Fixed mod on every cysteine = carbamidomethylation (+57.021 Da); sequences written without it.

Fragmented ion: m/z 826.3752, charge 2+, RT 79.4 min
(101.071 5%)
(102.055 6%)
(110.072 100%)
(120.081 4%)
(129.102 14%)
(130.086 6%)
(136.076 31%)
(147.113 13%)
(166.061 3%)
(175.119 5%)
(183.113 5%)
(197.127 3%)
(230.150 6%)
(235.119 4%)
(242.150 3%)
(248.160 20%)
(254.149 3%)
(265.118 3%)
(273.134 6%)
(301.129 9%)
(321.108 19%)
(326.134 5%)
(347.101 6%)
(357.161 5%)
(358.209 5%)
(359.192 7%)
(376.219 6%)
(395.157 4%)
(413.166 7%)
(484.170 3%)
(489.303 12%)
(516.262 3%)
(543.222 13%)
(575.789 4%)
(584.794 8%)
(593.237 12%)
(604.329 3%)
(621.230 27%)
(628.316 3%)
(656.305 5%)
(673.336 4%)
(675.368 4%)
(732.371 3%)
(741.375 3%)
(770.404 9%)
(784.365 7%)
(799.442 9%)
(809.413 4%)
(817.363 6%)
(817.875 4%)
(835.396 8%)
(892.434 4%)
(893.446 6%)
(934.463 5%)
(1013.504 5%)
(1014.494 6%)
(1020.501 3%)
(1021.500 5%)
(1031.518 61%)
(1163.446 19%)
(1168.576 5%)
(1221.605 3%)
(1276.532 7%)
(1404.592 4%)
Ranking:
  [Formyl]-YEYHPVCADLQTK [fairly confident]
PTMs: formylation on the N-terminus | Calculated monoisotopic mass: 1650.7348 Da | Precursor error: +0.6 ppm | Bond coverage: 11 of 12 | Species: Mus musculus | Order taken from the database: Y1-E2
Interpreted peaks:
(101.071 5%) "immonium Q"
(102.055 6%) "immonium E"
(110.072 100%) "immonium H"
(120.081 4%) "none"
(129.102 14%) "y1-H2O"
(130.086 6%) "y1-NH3"
(136.076 31%) "immonium Y"
(147.113 13%) "y1"
(166.061 3%) "none"
(175.119 5%) "none"
(183.113 5%) "none"
(197.127 3%) "internal PV"
(230.150 6%) "y2-H2O"
(235.119 4%) "internal HP"
(242.150 3%) "internal LQ"
(248.160 20%) "y2"
(254.149 3%) "none"
(265.118 3%) "none"
(273.134 6%) "internal YH-CO"
(301.129 9%) "internal YH"
(321.108 19%) "b2"
(326.134 5%) "none"
(347.101 6%) "internal CAD"
(357.161 5%) "internal PVC"
(358.209 5%) "y3-H2O"
(359.192 7%) "y3-NH3"
(376.219 6%) "y3"
(395.157 4%) "none"
(413.166 7%) "none"
(484.170 3%) "b3"
(489.303 12%) "y4"
(516.262 3%) "y9++"
(543.222 13%) "internal PVCAD"
(575.789 4%) "y10-H2O++"
(584.794 8%) "y10++"
(593.237 12%) "a4"
(604.329 3%) "y5"
(621.230 27%) "b4"
(628.316 3%) "none"
(656.305 5%) "internal PVCADL"
(673.336 4%) "none"
(675.368 4%) "y6"
(732.371 3%) "none"
(741.375 3%) "none"
(770.404 9%) "none"
(784.365 7%) "none"
(799.442 9%) "none"
(809.413 4%) "none"
(817.363 6%) "none"
(817.875 4%) "none"
(835.396 8%) "y7"
(892.434 4%) "none"
(893.446 6%) "none"
(934.463 5%) "y8"
(1013.504 5%) "y9-H2O"
(1014.494 6%) "y9-NH3"
(1020.501 3%) "none"
(1021.500 5%) "none"
(1031.518 61%) "y9"
(1163.446 19%) "b9"
(1168.576 5%) "y10"
(1221.605 3%) "none"
(1276.532 7%) "b10"
(1404.592 4%) "b11"

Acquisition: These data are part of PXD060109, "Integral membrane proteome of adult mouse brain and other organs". Origin (species): Mus musculus. Experimental condition: genotype: wild type; material: heart; extract: integral membrane fraction (carbonate-extracted); time: adult. Digestion was done with trypsin.